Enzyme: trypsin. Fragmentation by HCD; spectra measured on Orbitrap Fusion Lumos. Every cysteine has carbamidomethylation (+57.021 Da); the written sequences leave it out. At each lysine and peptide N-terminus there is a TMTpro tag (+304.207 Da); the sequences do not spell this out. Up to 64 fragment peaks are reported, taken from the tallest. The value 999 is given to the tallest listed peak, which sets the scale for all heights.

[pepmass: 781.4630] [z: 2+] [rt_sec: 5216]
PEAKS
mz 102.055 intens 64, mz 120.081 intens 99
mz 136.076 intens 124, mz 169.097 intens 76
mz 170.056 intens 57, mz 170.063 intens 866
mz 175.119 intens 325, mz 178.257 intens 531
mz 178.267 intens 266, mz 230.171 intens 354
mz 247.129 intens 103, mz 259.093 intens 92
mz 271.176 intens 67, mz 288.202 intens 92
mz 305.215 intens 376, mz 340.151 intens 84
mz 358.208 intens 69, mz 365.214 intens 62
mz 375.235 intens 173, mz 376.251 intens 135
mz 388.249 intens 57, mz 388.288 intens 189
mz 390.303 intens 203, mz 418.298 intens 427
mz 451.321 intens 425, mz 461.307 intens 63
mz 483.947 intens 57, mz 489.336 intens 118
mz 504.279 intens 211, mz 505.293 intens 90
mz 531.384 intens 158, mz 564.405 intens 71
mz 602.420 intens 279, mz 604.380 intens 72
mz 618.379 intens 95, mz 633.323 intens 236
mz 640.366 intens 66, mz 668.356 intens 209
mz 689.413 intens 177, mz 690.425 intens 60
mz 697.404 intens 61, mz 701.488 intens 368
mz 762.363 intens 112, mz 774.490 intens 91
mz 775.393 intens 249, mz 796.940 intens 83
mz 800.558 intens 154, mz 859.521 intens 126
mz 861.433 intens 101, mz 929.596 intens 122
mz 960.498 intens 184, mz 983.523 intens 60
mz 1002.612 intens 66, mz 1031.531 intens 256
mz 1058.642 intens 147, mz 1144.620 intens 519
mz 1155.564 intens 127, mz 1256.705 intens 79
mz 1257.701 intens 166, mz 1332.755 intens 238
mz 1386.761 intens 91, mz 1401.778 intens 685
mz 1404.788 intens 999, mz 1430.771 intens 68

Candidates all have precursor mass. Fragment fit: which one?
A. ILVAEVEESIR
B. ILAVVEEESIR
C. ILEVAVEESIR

(B)
Ion types: b and y; matched: 13 for A, 17 for B and 11 for C.

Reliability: very high, 99%
Ions assigned:
y1	175.119
y2	288.202
y3	375.235
y4	504.279
y5	633.323
y6	762.363
y7	861.433
y8	960.498
y9	1031.531
y10	1144.620
b1	418.298
b2	531.384
b3	602.420
b4	701.488
b5	800.558
b6	929.596
b7	1058.642
y2-17	271.176
y3-17	358.208
b9-18	1256.705
a1	390.303
immonium E	102.055
tag ion	305.215